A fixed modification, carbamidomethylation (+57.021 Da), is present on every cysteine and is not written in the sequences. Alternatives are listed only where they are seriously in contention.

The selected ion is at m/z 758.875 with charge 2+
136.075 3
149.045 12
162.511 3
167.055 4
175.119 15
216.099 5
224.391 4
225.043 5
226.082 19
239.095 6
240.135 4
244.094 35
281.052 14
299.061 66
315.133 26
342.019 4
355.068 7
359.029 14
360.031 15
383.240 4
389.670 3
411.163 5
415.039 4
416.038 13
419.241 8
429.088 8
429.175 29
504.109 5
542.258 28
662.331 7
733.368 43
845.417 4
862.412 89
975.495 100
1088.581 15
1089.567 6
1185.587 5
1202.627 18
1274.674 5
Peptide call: [Formyl]-SQANLLEAQDMIR
Chance of being right: 0.90
Lower-ranked matches: nothing close
Molecular formula: C62H105N19O23S
Intensity explained: 68%
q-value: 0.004
Neutral mass: 1515.735 Da
Residues whose order the peaks leave open: S1-Q2, Q9-D10, M11-I12
Interpreted peaks:
136.075 3 unassigned
149.045 12 unassigned
162.511 3 unassigned
167.055 4 unassigned
175.119 15 y1+
216.099 5 a2+
224.391 4 unassigned
225.043 5 unassigned
226.082 19 b2-H2O+
239.095 6 unassigned
240.135 4 unassigned
244.094 35 b2+
281.052 14 unassigned
299.061 66 unassigned
315.133 26 b3+
342.019 4 unassigned
355.068 7 unassigned
359.029 14 unassigned
360.031 15 unassigned
383.240 4 unassigned
389.670 3 unassigned
411.163 5 b4-H2O+
415.039 4 unassigned
416.038 13 unassigned
419.241 8 y3+
429.088 8 unassigned
429.175 29 b4+
504.109 5 unassigned
542.258 28 b5+
662.331 7 y5+
733.368 43 y6+
845.417 4 unassigned
862.412 89 y7+
975.495 100 y8+
1088.581 15 y9+
1089.567 6 unassigned
1185.587 5 y10-NH3+
1202.627 18 y10+
1274.674 5 unassigned

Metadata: The study covers Spodoptera frugiperda and Trichoplusia ni. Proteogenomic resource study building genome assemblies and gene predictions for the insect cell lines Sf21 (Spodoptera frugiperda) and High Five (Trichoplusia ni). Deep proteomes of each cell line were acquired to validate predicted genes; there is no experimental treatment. Experimental condition: strain: High Five; material: cells; extract: tryptic peptides, high pH reversed-phase prefractionated; method: MaxQuant Andromeda peak list, HCD FTMS. The peptides result from digestion with trypsin. Fragment peaks have been charge-reduced to 1+ wherever their charge could be determined.